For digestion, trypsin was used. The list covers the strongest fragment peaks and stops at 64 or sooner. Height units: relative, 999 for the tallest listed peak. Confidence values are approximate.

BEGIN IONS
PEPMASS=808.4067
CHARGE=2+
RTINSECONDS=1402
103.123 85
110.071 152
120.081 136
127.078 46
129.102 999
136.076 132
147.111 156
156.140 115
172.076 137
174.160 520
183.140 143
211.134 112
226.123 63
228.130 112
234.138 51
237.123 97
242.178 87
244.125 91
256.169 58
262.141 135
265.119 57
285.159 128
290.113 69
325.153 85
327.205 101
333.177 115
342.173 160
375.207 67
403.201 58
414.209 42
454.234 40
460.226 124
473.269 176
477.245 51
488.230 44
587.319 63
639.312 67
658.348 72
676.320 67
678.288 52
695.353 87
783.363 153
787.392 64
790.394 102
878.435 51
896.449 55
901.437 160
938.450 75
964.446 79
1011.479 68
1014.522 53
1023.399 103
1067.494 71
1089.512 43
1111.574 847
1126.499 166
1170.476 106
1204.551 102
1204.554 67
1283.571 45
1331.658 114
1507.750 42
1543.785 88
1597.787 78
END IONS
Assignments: 147.111 y1; 473.269 y5; 587.319 y6; 658.348 y7; 787.392 y8; 901.437 y9; 1014.522 y10; 1111.574 y11; 1331.658 y13; 285.159 b3; 342.173 b4; 129.102 y1-H2O; 325.153 b4-NH3; 1011.479 b10-H2O; 1126.499 b11-NH3; 639.312 int PINEAN; 136.076 immonium Y
First choice: NGLGYPINEANPAASK - 0.99
Modified residues: none | Mass error: -0.8 ppm | Matched intensity: 45% | Cleavages seen: 10 of 15 | Observed mass: 1614.799 Da